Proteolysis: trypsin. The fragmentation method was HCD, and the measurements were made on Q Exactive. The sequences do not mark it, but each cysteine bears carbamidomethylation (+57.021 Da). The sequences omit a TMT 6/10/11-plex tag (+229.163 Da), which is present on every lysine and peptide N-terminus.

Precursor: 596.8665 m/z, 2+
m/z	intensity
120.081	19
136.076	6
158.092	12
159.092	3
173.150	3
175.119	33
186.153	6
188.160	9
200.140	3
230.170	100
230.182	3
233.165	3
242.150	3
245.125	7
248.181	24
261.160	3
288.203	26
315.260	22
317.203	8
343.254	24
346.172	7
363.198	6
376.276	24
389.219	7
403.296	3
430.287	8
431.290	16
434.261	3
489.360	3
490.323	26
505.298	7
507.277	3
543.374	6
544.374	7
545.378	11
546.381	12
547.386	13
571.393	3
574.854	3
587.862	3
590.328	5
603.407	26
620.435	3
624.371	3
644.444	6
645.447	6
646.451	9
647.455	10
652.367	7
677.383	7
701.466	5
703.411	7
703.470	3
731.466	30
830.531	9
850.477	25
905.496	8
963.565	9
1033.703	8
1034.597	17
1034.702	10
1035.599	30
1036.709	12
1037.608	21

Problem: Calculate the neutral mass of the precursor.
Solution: (m/z − 1.00728) × 2 = 1191.718 Da.

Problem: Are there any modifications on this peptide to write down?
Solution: The answer is no.

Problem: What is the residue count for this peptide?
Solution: Number of residues: 8.

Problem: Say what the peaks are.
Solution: 175.119 is y1, 363.198 is y3, 590.328 is y5, 703.411 is y6, 850.477 is y7, 343.254 is b1, 490.323 is b2, 603.407 is b3, 731.466 is b4, 830.531 is b5, 158.092 is y1-NH3, 245.125 is y2-NH3, 346.172 is y3-NH3, 315.260 is a1, 703.470 is a4, 587.862 is prec-H2O++, 389.219 is internal-FLQ, 120.081 is immonium F, 230.170 is whole tag

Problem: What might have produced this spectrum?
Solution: IFLQVTSR
Confidence: very strong, 99%

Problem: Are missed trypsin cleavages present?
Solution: No missed cleavages.

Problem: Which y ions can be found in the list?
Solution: y1, y3, y5, y6 and y7.

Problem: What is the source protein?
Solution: Tubulin-specific chaperone C (TBCC, Q15814), residues 271 to 278.

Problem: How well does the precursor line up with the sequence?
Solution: The deviation from the calculated m/z of 596.8662 is +0.5 ppm.